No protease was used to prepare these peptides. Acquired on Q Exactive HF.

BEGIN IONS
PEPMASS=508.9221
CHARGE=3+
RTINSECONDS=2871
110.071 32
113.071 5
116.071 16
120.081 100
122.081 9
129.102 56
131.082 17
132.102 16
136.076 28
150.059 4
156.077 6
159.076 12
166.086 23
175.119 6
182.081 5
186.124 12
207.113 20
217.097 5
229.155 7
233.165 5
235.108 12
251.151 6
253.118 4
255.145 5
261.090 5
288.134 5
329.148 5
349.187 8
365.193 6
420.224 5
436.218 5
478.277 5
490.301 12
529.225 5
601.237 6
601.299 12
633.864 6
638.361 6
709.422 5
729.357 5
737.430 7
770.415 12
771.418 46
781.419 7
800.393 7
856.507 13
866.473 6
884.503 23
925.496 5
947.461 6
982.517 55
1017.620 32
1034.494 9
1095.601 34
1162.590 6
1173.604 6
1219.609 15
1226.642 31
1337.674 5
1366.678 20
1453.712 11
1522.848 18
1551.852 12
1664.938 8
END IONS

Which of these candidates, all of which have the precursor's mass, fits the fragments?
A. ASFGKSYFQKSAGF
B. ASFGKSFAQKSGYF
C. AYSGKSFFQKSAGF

Selected: B, ASFGKSFAQKSGYF.

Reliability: 0.99
Ions assigned: imm F (120.081), a2 (131.082), imm Y (136.076), b2 (159.076), y1 (166.086), b3-H2O (288.134), y2 (329.148), int. SFGK (420.224), int. KSGY (436.218), y5 (601.299), y6 (729.357), y7 (800.393), y8 (947.461), y9 (1034.494), y10 (1162.590), y11 (1219.609), y12 (1366.678), y13 (1453.712)